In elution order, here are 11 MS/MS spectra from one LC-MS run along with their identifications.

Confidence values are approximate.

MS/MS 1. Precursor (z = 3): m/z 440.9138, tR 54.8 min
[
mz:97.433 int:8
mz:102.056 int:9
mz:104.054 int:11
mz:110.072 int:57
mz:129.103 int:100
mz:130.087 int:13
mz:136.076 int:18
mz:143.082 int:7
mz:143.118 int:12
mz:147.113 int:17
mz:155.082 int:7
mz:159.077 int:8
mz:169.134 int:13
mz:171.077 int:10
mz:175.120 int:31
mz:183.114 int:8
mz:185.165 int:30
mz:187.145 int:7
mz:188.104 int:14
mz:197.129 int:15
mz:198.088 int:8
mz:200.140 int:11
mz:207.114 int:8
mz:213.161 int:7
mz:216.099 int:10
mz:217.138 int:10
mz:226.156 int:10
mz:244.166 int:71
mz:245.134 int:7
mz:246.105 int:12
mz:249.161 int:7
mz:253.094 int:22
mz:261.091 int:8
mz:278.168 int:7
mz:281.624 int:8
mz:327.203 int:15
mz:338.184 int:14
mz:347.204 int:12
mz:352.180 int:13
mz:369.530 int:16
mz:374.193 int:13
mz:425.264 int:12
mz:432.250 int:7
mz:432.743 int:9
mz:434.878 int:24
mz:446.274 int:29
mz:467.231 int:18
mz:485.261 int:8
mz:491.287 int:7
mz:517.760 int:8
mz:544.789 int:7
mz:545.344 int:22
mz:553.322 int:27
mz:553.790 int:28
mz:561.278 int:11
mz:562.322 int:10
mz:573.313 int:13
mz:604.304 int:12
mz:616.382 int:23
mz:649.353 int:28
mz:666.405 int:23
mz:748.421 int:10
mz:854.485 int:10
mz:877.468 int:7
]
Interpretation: AKLMEVSADKTK [0.90]
Calculated monoisotopic mass: 1319.7119 Da
Bonds covered: 7 of 11
Protein: Lupus La protein homolog (Ssb, P32067)
Location: 77-88
Peak annotations: 129.103 y1-H2O, 649.353 y6, 147.113 y1, 573.313 b5, 130.087 y1-NH3, 200.140 b2, 104.054 imm. M, 562.322 y5, 748.421 y7, 102.056 imm. E, 183.114 b2-NH3, 877.468 y8, 491.287 y4

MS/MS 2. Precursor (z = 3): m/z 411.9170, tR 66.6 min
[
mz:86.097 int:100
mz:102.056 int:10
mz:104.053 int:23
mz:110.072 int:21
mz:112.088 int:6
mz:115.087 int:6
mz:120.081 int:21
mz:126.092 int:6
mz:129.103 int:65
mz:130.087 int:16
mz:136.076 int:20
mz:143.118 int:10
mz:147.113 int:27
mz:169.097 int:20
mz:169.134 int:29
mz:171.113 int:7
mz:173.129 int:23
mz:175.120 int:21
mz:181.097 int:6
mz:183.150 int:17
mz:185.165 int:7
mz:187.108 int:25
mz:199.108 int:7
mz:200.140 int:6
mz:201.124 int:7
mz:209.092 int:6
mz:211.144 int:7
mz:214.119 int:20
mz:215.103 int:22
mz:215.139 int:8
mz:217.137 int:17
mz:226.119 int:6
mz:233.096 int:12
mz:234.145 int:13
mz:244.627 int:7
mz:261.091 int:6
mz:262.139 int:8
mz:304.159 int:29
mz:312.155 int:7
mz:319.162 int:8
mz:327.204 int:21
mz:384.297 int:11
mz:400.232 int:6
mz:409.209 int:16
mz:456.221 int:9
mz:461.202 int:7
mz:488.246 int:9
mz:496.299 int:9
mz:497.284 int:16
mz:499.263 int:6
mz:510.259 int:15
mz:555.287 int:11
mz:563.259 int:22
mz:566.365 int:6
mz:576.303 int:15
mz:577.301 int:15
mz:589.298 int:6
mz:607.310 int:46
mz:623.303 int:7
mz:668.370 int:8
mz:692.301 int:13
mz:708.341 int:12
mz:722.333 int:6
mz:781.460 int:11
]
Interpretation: KNPILLVHGDK [0.99]
Calculated monoisotopic mass: 1232.7241 Da
Bonds covered: 8 of 10
Protein: Tyrosyl-DNA phosphodiesterase 1 (Tdp1, Q8BJ37)
Location: 222-232
Peak annotations: 86.097 imm. L/I, 129.103 y1-H2O, 147.113 y1, 110.072 imm. H, 130.087 y1-NH3, 781.460 y7, 555.287 y5, 456.221 y4, 496.299 y9++, 319.162 y3, 668.370 y6, 262.139 y2, 566.365 b5, 226.119 b2-NH3

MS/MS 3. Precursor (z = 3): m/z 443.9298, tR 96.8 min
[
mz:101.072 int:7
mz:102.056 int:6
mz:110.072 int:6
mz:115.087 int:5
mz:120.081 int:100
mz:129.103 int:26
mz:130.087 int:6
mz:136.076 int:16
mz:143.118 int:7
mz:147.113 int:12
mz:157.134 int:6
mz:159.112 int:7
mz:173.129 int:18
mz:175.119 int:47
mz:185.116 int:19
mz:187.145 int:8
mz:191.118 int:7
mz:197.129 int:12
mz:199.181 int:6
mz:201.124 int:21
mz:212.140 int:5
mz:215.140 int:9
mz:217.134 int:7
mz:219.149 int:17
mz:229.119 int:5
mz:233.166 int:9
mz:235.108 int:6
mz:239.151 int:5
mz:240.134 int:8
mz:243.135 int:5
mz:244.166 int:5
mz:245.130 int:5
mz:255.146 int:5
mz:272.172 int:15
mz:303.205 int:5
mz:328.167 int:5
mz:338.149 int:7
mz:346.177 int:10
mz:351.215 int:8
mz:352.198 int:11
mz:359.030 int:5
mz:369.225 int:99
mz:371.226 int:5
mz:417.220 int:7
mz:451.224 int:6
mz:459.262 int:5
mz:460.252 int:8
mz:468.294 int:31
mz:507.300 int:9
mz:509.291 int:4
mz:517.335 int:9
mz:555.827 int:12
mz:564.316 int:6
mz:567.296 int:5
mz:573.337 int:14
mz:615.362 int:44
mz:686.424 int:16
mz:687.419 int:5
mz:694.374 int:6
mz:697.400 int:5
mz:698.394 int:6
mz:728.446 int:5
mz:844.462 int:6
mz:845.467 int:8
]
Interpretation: QKPFTLFVPPR [0.99]
Calculated monoisotopic mass: 1328.7605 Da
Bonds covered: 6 of 10
Protein: Synaptonemal complex protein 1 (Sycp1, Q62209)
Location: 4-14
Peak annotations: 120.081 imm. F, 369.225 y3, 175.119 y1, 615.362 y5, 468.294 y4, 185.116 y3++, 272.172 y2, 197.129 internal VP, 352.198 y3-NH3, 346.177 internal PFT, 215.140 internal TL, 187.145 internal TL-CO, 240.134 b2-NH3, 351.215 y3-H2O, 101.072 a1, 217.134 internal PF-CO, 698.394 b6-NH3, 697.400 b6-H2O, 459.262 internal PFTL, 239.151 b2-H2O, 328.167 internal PFT-H2O, 245.130 internal PF, 255.146 y2-NH3, 728.446 y6

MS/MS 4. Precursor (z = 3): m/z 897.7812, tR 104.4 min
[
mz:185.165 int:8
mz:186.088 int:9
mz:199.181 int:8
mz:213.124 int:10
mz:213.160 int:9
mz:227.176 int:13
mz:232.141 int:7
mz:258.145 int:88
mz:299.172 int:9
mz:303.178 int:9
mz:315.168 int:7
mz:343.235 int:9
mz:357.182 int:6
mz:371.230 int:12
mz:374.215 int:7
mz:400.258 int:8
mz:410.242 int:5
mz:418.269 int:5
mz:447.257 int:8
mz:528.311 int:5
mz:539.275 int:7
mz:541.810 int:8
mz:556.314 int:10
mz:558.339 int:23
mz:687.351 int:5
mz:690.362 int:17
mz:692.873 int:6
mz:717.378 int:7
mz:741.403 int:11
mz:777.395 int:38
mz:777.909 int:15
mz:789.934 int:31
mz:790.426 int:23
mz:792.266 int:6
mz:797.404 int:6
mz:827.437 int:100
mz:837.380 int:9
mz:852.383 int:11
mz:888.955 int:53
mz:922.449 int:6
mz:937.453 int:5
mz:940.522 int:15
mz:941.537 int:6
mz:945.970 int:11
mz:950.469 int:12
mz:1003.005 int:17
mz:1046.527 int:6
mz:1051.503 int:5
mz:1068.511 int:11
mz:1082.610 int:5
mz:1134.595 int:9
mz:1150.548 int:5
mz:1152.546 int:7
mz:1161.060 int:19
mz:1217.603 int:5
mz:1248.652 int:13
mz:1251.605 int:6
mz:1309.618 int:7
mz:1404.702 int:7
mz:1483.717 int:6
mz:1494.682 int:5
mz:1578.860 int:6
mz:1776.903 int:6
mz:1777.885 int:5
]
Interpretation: SGLLGQMNNPSTSGVNGHLPGDALAAGR [0.99]
Calculated monoisotopic mass: 2690.3195 Da
Bonds covered: 14 of 27
Protein: Mediator of RNA polymerase II transcription subunit 4 (Med4, Q9CQA5)
Location: 184-211
Peak annotations: 827.437 y9, 258.145 b3, 888.955 y19++, 558.339 y6, 1161.060 y24++, 1003.005 y21++, 940.522 y10, 1248.652 y13, 227.176 internal LL, 371.230 b4, 1068.511 y22++, 945.970 y20++, 556.314 b6, 299.172 internal LGQ, 343.235 a4, 1134.595 y12, 186.088 internal GQ, 303.178 y3, 199.181 internal LL-CO, 232.141 y2, 374.215 y4, 1152.546 y24-NH3++, 1776.903 y19, 937.453 y20-NH3++, 410.242 b5-H2O, 1150.548 b24-H2O++, 687.351 b7, 528.311 a6, 1217.603 y25++

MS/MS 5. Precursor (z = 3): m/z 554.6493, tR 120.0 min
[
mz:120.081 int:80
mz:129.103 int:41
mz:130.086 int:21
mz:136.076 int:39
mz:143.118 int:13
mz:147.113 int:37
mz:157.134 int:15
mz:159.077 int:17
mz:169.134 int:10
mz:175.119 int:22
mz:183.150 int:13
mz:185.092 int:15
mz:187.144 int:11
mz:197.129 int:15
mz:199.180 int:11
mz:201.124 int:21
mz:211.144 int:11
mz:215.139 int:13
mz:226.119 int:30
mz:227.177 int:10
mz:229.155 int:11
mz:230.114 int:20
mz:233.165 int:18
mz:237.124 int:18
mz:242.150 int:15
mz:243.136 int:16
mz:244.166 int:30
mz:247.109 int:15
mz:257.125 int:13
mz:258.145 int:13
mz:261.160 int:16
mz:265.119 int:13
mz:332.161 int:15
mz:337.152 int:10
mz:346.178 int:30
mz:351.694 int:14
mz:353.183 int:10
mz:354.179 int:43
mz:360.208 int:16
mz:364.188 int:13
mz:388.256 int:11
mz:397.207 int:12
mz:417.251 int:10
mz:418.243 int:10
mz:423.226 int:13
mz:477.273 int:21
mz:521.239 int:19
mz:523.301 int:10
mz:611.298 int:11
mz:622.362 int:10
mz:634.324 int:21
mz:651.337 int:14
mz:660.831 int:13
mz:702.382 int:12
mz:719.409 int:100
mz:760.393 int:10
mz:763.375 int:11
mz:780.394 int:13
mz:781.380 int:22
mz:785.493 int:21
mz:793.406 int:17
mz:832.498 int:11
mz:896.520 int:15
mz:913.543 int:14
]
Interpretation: YTVLPQQIPSFLQK [0.99]
Calculated monoisotopic mass: 1660.9188 Da
Bonds covered: 9 of 13
Protein: Gamma-tubulin complex component 2 (Tubgcp2, Q921G8)
Location: 432-445
Peak annotations: 719.409 y6, 120.081 imm. F, 354.179 internal PQQ, 129.103 y1-H2O, 136.076 imm. Y, 147.113 y1, 346.178 b3-H2O, 477.273 b4, 130.086 y1-NH3, 237.124 a2, 360.208 y6++, 332.161 internal PSF, 247.109 b2-H2O, 351.694 y6-NH3++, 364.188 b3, 258.145 y2-NH3, 265.119 b2, 702.382 b6, 388.256 y3, 832.498 y7, 622.362 y5

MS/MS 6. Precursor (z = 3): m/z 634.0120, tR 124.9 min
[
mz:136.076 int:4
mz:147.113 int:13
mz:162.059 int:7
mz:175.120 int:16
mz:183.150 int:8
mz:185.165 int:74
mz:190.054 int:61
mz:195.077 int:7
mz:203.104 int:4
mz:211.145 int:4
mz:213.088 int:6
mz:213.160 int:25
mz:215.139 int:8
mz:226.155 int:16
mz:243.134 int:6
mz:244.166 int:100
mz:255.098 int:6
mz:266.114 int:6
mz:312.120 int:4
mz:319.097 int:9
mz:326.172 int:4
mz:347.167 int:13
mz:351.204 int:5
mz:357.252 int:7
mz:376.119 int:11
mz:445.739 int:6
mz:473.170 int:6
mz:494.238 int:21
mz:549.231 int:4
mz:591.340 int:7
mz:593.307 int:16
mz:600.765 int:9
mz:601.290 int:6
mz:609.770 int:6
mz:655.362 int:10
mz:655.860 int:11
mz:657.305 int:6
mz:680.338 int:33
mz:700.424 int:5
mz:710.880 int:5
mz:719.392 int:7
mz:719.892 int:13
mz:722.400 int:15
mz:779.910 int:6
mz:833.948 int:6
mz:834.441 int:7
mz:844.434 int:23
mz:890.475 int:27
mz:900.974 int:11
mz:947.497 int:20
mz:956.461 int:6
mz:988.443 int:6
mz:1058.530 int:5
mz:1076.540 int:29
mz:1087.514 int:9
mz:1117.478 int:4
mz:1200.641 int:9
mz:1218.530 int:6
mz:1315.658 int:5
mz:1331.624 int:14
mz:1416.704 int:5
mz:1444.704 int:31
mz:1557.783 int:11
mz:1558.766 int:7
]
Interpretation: VLEDVREDMLETLIPK [0.99]
Calculated monoisotopic mass: 1899.0023 Da
Bonds covered: 10 of 15
Protein: G-patch domain and KOW motifs-containing protein (Gpkow, Q56A08)
Location: 413-428
Peak annotations: 244.166 y2, 185.165 a2, 213.160 b2, 844.434 y14++, 226.155 y2-H2O, 722.400 y12++, 147.113 y1, 376.119 internal EDM, 900.974 y15++, 1087.514 b9, 357.252 y3, 956.461 b8, 779.910 y13++, 700.424 y6

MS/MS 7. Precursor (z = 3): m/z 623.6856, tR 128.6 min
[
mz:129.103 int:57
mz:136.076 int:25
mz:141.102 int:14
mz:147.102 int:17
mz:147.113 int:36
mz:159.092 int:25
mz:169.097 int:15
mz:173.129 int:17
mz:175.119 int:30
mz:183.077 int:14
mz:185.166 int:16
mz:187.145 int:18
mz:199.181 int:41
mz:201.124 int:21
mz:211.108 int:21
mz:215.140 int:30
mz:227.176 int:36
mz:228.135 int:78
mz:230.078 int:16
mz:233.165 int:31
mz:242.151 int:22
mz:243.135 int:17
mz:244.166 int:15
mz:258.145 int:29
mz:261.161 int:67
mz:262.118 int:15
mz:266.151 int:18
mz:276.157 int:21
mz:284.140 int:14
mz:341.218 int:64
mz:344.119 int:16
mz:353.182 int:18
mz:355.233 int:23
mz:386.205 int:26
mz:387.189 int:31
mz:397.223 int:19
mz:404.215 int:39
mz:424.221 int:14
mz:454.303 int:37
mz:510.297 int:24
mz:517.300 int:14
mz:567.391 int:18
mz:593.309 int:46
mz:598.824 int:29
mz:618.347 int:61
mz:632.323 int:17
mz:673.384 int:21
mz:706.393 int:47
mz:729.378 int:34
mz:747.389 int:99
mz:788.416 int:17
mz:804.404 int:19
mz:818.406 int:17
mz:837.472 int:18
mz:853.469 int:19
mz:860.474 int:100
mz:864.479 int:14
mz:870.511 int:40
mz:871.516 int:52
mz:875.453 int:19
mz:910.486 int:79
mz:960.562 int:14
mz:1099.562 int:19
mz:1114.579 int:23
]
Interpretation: VQLLLNGGDVLETLQEK [0.99]
Calculated monoisotopic mass: 1868.0255 Da
Bonds covered: 11 of 16
Protein: Glutamate--cysteine ligase catalytic subunit (Gclc, P97494)
Location: 65-81
Peak annotations: 860.474 y7, 747.389 y6, 228.135 b2, 341.218 b3, 618.347 y5, 129.103 y1-H2O, 199.181 internal LL-CO, 404.215 y3, 454.303 b4, 147.113 y1, 227.176 internal LL, 729.378 y6-H2O, 387.189 y3-NH3, 215.140 internal TL, 258.145 y2-H2O, 386.205 y3-H2O, 355.233 internal QLL, 242.151 internal QL, 276.157 y2, 211.108 b2-NH3, 567.391 b5, 187.145 internal TL-CO, 243.135 internal LE, 344.119 internal NGGD, 230.078 internal GGD, 517.300 y4

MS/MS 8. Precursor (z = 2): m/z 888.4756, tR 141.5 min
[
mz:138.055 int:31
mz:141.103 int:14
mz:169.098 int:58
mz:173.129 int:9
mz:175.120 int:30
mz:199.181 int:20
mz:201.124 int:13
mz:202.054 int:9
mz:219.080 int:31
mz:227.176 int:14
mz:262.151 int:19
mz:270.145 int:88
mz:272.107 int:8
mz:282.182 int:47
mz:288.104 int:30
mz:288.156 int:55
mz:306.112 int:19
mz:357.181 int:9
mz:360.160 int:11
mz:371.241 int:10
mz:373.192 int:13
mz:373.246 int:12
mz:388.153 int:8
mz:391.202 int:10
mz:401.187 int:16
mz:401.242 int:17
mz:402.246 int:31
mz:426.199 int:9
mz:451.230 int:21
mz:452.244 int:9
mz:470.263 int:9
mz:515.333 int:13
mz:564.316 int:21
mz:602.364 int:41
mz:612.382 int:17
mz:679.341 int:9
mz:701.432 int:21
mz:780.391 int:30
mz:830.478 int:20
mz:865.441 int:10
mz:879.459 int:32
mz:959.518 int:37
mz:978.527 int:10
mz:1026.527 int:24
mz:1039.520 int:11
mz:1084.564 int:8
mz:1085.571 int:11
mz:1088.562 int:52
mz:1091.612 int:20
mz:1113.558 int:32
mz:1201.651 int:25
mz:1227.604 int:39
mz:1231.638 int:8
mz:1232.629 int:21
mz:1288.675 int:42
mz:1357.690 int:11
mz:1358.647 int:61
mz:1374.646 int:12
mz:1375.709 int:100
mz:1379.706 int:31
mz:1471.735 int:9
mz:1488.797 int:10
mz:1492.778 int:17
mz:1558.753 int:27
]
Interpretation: SSLISSLEEEVSILNR [0.99]
Calculated monoisotopic mass: 1774.9313 Da
Bonds covered: 12 of 15
Protein: Nuclear mitotic apparatus protein 1 (Numa1, E9Q7G0)
Location: 1220-1235
Peak annotations: 1375.709 y12, 270.145 b3-H2O, 288.156 b3, 1088.562 y9, 1288.675 y11, 602.364 y5, 959.518 y8, 402.246 y3, 175.120 y1, 1201.651 y10, 701.432 y6, 199.181 internal LI-CO, 830.478 y7, 401.242 b4, 227.176 internal LI, 201.124 internal SL, 515.333 y4, 373.246 a4, 1357.690 y12-H2O, 1488.797 y13, 470.263 b5-H2O, 173.129 internal SL-CO
Probably co-isolated: AM(+15.99)SIMNSFVTDIFER/2 at m/z 888.92, with 219.080 b2, 306.112 b3, 451.230 y3, 564.316 y4, 679.341 y5, 780.391 y6, 879.459 y7, 1026.527 y8, 1113.558 y9, 1227.604 y10, 1358.647 y11, 1471.735 y12, 1558.753 y13

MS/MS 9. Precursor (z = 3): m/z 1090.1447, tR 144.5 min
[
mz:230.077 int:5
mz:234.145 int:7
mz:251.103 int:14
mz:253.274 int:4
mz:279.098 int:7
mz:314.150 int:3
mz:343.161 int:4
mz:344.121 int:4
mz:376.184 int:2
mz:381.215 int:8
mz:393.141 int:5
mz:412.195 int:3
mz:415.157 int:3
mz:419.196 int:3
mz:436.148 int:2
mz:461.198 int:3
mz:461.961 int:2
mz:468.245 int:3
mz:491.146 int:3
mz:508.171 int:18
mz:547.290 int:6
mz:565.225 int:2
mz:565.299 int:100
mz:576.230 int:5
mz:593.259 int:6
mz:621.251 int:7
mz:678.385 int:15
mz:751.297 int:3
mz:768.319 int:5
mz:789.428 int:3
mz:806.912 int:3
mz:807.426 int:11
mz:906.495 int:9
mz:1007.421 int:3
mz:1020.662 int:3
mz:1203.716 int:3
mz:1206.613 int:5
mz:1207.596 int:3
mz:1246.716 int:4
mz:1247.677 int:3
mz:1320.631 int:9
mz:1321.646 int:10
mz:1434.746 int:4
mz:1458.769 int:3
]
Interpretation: DYNDLFDGDDTSSAGDFLNDNAVEIPSFSK [0.90]
Calculated monoisotopic mass: 3267.4004 Da
Bonds covered: 14 of 29
Protein: WD repeat and HMG-box DNA-binding protein 1 (Wdhd1, P59328)
Location: 322-351
Peak annotations: 565.299 y5, 508.171 b4, 678.385 y6, 251.103 a2, 807.426 y7, 1321.646 y12 isotope, 1320.631 y12, 906.495 y8, 381.215 y3, 279.098 b2, 234.145 y2, 621.251 b5, 593.259 a5, 547.290 y5-H2O, 230.077 internal ND, 393.141 b3, 768.319 b6, 1206.613 y11, 343.161 internal NDL, 344.121 internal NDN, 468.245 y4, 751.297 b6-NH3, 419.196 internal PSFS, 415.157 internal NDNA, 491.146 b4-NH3, 376.184 internal DLF

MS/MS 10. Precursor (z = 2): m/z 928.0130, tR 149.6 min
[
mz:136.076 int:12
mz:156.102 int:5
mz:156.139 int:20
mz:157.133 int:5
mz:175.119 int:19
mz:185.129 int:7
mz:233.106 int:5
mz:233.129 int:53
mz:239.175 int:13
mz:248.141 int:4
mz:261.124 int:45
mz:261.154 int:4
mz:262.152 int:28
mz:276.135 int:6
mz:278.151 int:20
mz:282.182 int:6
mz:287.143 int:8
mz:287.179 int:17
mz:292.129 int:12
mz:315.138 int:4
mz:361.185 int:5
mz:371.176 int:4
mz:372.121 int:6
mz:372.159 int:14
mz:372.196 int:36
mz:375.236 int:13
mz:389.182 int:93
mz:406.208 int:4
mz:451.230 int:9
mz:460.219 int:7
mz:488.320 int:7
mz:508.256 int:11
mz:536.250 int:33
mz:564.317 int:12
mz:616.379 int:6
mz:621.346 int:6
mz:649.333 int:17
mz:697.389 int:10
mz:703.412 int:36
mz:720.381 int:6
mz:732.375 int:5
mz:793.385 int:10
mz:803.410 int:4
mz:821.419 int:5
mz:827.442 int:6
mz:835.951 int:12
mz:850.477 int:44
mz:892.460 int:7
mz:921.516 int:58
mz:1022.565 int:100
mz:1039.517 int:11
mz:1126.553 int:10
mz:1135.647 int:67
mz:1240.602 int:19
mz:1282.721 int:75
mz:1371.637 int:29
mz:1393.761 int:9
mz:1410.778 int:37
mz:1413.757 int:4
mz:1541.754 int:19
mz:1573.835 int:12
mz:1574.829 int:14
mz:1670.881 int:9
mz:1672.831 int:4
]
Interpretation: LAPYQFLTAFSQLISR [0.99]
Calculated monoisotopic mass: 1854.0040 Da
Bonds covered: 14 of 15
Protein: Serine/threonine-protein kinase ATR (Atr, Q9JKK8)
Location: 2127-2142
Peak annotations: 1022.565 y9, 389.182 internal PYQ, 1282.721 y11, 1135.647 y10, 921.516 y8, 233.129 internal PY-CO, 261.124 internal PY, 850.477 y7, 1410.778 y12, 703.412 y6, 536.250 internal PYQF, 262.152 y2, 175.119 y1, 649.333 internal PYQFL, 1574.829 y13 isotope, 375.236 y3, 1573.835 y13, 136.076 imm. Y, 292.129 internal YQ, 835.951 y14++, 1670.881 y14, 1393.761 y12-NH3, 488.320 y4, 460.219 internal APYQ, 185.129 b2, 276.135 internal QF, 827.442 y14-NH3++, 616.379 y5, 282.182 b3, 157.133 a2, 248.141 internal QF-CO

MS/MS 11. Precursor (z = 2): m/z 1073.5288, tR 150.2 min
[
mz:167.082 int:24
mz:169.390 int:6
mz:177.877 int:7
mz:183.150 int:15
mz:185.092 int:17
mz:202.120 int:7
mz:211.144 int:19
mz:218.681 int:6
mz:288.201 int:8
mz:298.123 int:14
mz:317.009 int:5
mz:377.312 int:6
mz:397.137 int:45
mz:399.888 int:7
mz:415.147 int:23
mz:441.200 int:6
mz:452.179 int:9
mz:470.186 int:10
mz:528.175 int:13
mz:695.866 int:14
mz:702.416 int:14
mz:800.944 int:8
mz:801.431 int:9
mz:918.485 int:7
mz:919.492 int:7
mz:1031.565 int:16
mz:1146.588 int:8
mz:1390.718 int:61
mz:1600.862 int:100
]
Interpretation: DDPSMPLPFDLTDVVSELR [0.90]
Calculated monoisotopic mass: 2145.0300 Da
Bonds covered: 8 of 18
Protein: Alpha-ketoglutarate-dependent dioxygenase FTO (Fto, Q8BGW1)
Location: 476-494
Peak annotations: 1600.862 y14, 1390.718 y12, 397.137 b4-H2O, 167.082 internal PS-H2O, 415.147 b4, 211.144 internal PL, 185.092 internal PS, 1031.565 y9, 183.150 internal PL-CO, 702.416 y6, 695.866 y12++, 528.175 b5-H2O, 800.944 y14++, 288.201 y2, 1146.588 y10, 919.492 y8 isotope, 918.485 y8

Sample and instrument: The sample derives from Mus musculus. The protease here was trypsin. Which instrument and fragmentation? Q Exactive Plus and HCD.